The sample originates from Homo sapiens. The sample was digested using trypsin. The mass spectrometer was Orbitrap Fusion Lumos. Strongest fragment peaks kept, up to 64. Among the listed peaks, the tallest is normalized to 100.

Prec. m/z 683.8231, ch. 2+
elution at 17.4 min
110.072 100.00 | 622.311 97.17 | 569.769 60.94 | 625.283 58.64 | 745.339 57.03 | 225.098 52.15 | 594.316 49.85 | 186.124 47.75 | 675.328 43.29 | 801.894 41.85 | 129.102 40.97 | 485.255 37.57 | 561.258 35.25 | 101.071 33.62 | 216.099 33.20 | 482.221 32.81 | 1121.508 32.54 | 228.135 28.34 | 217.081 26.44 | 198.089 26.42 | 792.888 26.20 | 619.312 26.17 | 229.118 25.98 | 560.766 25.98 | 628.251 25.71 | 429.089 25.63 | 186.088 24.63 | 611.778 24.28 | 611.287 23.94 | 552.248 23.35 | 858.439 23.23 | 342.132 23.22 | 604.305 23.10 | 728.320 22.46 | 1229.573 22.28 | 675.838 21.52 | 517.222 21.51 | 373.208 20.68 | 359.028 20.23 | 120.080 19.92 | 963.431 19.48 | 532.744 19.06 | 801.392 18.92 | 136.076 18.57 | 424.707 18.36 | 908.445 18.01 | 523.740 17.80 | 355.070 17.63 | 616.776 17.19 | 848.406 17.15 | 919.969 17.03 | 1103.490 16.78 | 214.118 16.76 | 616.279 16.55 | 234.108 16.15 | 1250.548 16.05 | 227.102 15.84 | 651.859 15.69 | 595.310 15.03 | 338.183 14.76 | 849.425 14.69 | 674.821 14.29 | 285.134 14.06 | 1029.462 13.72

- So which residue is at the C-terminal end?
  The residue is valine (V).

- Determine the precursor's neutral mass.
  Neutral mass: 1365.632 Da; formula: (m/z − 1.00728) × 2.

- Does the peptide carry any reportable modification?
  Negative.

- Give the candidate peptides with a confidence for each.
  HSLFHPEDTGQV
Probability correct: 99%

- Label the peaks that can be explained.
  {"imm. Q": 101.071, "imm. H": 110.072, "imm. F": 120.080, "internal GQ": 186.088, "internal DT": 217.081, "b2": 225.098, "internal PE": 227.102, "y2-H2O": 228.135, "y2-NH3": 229.118, "internal FH": 285.134, "b3": 338.183, "internal PED": 342.132, "b7^2+": 424.707, "b8^2+": 482.221, "b4": 485.255, "b9-H2O^2+": 523.740, "b9^2+": 532.744, "b10-H2O^2+": 552.248, "b10^2+": 561.258, "a5": 594.316, "b5-H2O": 604.305, "b11-H2O^2+": 616.279, "b11-NH3^2+": 616.776, "b5": 622.311, "b11^2+": 625.283, "precursor-H2O^2+": 674.821, "y7-NH3": 728.320, "y7": 745.339, "b7": 848.406, "b8": 963.431, "y9": 1029.462, "b10-H2O": 1103.490, "b10": 1121.508, "y11": 1229.573}

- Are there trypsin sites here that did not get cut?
  None were missed.

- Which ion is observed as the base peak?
  What appears at m/z 110.072 is imm. H, namely the immonium ion of histidine.

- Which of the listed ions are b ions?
  b2, b3, b4, b5, b7, b8, b9, b10 and b11.

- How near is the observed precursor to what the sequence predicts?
  Taking 683.8229 as the calculated m/z, the error equals +0.2 ppm.